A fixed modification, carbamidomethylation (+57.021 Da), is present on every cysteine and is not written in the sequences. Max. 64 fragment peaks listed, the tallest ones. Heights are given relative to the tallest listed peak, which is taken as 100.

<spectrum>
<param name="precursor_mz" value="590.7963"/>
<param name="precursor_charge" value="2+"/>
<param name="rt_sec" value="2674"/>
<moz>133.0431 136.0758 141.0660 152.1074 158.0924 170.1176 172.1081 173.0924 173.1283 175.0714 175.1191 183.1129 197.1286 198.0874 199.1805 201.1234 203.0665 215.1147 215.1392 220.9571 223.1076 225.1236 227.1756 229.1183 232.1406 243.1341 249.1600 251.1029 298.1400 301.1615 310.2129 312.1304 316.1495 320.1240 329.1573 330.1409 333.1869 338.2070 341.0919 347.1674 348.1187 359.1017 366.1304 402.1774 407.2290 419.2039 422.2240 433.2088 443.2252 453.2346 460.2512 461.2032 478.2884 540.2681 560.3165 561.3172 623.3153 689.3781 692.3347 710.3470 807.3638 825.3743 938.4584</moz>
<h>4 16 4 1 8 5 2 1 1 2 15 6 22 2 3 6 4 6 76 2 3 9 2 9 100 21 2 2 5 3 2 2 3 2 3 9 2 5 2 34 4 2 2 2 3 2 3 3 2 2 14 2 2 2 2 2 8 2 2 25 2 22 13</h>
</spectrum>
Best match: ELLDSYIDGR
How sure: 99%
PTMs: none
Chemical formula: C51H81N13O19
Mass error: +0.7 ppm
Cleavages seen: 8 of 9
Species: Equus caballus
Neutral mass: 1179.578 Da
Peak assignments:
| m/z | ion |
|---|---|
| 175.1191 | y1 |
| 232.1406 | y2 |
| 347.1674 | y3 |
| 460.2512 | y4 |
| 623.3153 | y5 |
| 710.3470 | y6 |
| 825.3743 | y7 |
| 938.4584 | y8 |
| 243.1341 | b2 |
| 158.0924 | y1-NH3 |
| 215.1147 | y2-NH3 |
| 329.1573 | y3-H2O |
| 330.1409 | y3-NH3 |
| 443.2252 | y4-NH3 |
| 692.3347 | y6-H2O |
| 807.3638 | y7-H2O |
| 225.1236 | b2-H2O |
| 338.2070 | b3-H2O |
| 453.2346 | b4-H2O |
| 540.2681 | b5-H2O |
| 215.1392 | a2 |
| 175.0714 | internal DS-CO |
| 199.1805 | internal LL-CO |
| 201.1234 | internal LD-CO |
| 203.0665 | internal DS |
| 223.1076 | internal SY-CO |
| 227.1756 | internal LL |
| 229.1183 | internal LD |
| 251.1029 | internal SY |
| 298.1400 | internal LDS-H2O |
| 316.1495 | internal LDS |
| 348.1187 | internal DSY-H2O |
| 366.1304 | internal DSY |
| 136.0758 | imm Y |

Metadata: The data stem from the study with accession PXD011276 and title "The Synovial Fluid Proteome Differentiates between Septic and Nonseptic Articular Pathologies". Sample species: Equus caballus. The sample: material: synovial fluid; health: osteochondrosis; extract: ProteoMiner low-abundance protein enrichment, on-bead tryptic digest. The protease here was trypsin. Data were collected on Q Exactive.